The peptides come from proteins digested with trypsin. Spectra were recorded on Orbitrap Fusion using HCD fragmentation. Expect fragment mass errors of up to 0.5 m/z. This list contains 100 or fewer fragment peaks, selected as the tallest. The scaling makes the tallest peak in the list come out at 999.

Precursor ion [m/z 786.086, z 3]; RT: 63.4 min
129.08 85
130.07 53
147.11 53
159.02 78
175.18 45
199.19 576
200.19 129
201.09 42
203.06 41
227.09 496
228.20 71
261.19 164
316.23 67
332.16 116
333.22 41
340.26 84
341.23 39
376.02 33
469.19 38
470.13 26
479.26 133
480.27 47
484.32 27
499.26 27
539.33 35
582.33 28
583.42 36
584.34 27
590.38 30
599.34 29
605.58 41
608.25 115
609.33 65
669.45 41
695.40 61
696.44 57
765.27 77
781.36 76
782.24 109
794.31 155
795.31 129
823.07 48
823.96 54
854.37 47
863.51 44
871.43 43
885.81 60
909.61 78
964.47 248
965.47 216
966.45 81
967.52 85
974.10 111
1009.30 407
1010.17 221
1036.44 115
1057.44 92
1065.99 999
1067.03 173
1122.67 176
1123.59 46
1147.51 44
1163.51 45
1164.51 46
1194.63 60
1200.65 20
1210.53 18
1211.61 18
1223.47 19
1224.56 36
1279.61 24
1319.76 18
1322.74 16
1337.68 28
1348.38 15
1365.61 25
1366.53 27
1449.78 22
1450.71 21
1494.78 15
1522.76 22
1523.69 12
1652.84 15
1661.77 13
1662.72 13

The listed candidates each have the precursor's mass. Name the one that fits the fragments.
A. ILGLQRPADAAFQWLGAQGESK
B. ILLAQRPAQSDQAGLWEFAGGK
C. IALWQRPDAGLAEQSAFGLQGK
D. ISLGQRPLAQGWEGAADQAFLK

Best fit: B

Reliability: 99%
Ions assigned: 129.08 [y1-H2O]; 147.11 [y1]; 159.02 [W immonium]; 199.19 [a2]; 227.09 [b2]; 261.19 [y3]; 332.16 [y4]; 340.26 [b3]; 479.26 [y5]; 480.27 [y5 M+1]; 539.33 [b5]; 582.33 [y11^2]; 608.25 [y6]; 695.40 [b6]; 782.24 [b15^2]; 794.31 [y7]; 863.51 [b8]; 909.61 [y17^2]; 964.47 [y9]; 1009.30 [y19^2]; 1065.99 [y20^2]; 1163.51 [y11]; 1365.61 [y13]; 1449.78 [b14]; 1450.71 [b14 M+1]; 1661.77 [y16]; 1662.72 [y16 M+1]